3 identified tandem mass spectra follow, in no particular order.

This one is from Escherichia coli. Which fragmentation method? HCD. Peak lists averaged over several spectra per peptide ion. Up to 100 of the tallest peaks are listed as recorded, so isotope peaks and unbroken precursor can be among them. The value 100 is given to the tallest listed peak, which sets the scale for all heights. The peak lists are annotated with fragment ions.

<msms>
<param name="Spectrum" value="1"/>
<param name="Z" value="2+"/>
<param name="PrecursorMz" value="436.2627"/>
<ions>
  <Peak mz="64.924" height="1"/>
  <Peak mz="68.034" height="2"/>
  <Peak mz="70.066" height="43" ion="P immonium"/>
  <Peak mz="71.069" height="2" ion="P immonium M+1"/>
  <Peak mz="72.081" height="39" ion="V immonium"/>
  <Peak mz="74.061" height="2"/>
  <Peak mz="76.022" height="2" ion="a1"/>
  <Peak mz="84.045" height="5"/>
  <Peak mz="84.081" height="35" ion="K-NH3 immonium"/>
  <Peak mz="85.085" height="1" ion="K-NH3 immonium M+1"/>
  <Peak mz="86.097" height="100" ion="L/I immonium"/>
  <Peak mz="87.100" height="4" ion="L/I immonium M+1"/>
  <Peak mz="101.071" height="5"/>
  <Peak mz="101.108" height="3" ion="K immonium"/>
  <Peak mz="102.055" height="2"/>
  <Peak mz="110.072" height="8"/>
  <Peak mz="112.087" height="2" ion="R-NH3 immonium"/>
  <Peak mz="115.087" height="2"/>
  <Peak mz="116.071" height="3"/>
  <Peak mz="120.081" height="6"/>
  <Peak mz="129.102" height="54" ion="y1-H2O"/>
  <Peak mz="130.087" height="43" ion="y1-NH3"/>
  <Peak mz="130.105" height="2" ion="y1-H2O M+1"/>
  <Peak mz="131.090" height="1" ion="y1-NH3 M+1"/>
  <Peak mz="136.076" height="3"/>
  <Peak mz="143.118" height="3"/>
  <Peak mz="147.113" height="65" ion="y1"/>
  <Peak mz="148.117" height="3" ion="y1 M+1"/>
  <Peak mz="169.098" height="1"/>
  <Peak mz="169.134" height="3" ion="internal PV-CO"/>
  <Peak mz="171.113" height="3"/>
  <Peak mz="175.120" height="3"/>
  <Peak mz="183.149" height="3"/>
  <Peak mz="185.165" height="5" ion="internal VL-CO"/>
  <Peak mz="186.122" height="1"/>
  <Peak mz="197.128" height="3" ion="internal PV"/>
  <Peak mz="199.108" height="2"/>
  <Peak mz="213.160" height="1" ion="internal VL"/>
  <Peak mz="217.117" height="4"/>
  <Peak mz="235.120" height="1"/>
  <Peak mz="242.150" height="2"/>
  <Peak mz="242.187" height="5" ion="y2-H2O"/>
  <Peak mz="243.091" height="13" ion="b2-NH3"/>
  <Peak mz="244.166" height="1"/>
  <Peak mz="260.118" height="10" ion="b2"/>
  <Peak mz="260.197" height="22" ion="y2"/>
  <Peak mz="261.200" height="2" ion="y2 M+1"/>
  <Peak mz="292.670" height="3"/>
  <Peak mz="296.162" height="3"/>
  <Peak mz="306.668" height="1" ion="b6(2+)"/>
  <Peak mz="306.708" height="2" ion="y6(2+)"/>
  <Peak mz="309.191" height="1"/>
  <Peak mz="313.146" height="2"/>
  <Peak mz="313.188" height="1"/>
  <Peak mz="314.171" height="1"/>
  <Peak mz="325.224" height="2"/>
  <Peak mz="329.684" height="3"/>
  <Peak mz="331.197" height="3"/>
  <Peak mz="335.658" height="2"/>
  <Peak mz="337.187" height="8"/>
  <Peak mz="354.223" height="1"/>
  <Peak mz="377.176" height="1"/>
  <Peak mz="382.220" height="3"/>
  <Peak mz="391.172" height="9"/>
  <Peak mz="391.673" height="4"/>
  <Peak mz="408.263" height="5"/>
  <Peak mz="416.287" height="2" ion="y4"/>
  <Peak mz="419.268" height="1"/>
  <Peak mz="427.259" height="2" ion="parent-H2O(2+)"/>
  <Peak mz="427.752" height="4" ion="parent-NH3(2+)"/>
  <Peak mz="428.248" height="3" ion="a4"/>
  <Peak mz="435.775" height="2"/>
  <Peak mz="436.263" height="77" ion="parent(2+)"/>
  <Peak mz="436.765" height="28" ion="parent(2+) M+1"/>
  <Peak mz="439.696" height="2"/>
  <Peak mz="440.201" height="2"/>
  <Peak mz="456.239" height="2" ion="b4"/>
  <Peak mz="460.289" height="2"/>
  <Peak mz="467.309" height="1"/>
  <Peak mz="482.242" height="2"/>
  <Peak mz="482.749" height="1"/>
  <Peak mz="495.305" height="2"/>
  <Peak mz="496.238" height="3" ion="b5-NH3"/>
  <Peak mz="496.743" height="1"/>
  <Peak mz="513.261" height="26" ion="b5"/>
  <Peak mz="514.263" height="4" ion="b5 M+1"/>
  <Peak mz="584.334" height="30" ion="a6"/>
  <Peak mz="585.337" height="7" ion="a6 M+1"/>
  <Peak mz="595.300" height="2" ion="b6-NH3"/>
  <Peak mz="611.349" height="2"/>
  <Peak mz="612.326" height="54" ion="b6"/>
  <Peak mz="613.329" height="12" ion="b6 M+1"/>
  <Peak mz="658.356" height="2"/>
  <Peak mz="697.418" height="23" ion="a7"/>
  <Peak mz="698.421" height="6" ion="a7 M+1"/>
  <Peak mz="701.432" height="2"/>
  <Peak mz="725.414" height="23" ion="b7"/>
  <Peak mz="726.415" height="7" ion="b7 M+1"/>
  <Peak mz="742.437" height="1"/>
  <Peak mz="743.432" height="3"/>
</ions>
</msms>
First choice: CRPVGVLK 98%
Bonds covered: 5 of 7

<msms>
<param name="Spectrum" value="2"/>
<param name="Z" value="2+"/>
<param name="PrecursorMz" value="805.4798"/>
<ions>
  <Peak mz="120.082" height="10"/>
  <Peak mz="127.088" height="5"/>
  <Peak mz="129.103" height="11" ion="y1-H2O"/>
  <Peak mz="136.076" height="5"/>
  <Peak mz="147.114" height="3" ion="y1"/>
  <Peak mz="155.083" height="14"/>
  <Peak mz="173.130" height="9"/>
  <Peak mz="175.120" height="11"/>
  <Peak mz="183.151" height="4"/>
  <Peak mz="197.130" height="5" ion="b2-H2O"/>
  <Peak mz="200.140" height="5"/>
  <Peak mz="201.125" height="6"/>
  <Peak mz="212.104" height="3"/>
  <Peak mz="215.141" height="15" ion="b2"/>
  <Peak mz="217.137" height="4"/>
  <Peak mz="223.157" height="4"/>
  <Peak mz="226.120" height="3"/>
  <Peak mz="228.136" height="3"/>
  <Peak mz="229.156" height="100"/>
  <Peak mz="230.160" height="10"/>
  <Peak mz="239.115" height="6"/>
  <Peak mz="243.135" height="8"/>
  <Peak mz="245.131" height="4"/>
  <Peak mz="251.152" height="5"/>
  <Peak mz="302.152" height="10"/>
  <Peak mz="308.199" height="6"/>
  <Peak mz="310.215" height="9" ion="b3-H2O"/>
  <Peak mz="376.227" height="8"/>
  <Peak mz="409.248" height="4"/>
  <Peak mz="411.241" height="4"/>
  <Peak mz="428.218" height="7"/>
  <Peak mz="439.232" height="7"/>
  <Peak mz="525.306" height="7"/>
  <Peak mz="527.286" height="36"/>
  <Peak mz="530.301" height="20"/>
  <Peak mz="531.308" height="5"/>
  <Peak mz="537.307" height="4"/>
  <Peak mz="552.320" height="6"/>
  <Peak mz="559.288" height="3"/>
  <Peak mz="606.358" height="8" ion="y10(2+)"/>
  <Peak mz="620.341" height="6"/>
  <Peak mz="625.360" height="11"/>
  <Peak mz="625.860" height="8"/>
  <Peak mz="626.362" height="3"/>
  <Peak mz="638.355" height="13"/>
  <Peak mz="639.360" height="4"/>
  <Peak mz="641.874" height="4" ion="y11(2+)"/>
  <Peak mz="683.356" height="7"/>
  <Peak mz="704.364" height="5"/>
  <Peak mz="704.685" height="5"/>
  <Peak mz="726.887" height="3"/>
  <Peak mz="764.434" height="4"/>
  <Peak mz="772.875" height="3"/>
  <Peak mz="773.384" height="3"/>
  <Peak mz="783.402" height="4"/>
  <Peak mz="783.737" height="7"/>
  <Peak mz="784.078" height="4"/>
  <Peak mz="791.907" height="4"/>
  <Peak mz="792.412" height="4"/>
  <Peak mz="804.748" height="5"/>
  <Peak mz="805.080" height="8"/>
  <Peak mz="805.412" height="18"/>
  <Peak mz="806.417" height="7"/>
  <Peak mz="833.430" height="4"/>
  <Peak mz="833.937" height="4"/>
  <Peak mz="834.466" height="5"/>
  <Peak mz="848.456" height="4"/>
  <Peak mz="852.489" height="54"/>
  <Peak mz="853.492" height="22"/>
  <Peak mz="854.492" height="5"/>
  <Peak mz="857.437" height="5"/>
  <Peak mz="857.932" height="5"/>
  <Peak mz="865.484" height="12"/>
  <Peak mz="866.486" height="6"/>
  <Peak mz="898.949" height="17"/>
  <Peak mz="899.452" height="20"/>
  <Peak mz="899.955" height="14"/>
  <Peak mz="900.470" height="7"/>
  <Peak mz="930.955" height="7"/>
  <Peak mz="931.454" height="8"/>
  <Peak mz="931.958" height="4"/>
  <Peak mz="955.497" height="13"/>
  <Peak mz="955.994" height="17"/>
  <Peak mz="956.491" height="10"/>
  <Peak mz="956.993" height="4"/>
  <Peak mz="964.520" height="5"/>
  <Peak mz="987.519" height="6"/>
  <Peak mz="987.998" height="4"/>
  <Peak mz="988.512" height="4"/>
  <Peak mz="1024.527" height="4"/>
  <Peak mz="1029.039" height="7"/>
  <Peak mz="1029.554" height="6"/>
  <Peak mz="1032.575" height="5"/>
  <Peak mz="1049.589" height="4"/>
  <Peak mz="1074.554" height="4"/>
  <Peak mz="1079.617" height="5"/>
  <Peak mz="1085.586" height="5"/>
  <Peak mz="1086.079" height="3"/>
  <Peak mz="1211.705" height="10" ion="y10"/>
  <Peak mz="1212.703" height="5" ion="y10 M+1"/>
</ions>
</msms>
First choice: LTIAPNLLKELQEK 90%
Bonds covered: 4 of 13

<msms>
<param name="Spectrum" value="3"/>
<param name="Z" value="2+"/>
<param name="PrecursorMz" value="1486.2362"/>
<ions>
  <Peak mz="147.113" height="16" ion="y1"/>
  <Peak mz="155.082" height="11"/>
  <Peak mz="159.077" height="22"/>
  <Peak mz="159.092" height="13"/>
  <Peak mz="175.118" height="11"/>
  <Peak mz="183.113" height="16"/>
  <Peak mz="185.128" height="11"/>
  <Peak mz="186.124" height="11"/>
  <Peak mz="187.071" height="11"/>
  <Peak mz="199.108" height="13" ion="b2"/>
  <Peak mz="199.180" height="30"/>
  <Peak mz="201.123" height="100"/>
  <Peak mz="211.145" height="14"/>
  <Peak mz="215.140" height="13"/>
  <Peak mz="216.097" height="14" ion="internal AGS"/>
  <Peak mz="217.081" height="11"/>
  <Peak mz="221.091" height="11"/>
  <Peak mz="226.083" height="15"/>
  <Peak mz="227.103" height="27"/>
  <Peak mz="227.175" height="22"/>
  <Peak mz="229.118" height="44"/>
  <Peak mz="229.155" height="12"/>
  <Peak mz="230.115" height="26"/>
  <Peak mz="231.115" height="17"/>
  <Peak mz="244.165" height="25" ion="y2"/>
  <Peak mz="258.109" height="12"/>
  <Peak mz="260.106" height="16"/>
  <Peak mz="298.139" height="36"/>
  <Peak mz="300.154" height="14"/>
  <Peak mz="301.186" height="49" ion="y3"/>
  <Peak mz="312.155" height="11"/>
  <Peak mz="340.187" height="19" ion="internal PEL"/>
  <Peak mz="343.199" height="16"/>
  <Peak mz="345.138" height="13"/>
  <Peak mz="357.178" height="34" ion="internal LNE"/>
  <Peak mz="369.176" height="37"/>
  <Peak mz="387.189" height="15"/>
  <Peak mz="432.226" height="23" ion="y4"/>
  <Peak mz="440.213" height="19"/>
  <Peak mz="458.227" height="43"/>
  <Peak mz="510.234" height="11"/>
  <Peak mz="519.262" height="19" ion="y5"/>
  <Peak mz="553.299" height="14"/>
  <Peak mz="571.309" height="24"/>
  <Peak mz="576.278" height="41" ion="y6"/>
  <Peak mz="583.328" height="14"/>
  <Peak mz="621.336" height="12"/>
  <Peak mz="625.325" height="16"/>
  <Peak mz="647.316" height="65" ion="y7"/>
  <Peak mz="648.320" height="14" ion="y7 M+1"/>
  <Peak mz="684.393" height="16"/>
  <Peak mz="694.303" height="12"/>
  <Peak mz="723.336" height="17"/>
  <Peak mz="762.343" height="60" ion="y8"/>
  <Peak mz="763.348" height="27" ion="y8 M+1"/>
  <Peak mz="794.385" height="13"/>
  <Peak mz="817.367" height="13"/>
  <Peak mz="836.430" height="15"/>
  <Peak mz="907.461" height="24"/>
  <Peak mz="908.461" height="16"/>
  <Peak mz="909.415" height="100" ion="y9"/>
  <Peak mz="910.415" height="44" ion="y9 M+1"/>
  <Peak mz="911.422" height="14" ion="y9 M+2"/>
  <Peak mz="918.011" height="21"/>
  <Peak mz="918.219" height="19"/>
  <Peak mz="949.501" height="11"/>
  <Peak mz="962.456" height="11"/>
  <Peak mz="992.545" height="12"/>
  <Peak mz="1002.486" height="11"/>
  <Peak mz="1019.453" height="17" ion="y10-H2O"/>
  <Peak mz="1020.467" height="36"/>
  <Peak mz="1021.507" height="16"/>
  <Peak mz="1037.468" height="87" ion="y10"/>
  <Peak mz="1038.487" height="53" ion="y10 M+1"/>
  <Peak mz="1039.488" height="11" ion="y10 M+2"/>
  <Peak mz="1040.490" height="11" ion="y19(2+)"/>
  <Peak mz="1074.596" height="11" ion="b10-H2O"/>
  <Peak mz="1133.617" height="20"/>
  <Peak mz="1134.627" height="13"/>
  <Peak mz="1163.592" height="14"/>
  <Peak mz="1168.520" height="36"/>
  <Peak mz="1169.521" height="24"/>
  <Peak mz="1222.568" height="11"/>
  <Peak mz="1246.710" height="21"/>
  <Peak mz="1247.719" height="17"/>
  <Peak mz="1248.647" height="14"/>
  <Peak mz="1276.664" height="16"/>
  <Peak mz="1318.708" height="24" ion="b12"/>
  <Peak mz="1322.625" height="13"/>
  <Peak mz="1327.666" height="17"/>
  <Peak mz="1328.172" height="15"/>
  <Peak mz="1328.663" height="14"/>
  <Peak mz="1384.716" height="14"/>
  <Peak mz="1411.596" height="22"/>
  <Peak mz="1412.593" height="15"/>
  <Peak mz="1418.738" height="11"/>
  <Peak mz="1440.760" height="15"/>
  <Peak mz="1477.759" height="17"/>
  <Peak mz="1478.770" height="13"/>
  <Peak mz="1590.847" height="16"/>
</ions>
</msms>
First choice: PTQRPLAQVTPELLNEM[Oxidation]QFDAGSMGPK 95%
Bonds covered: 13 of 26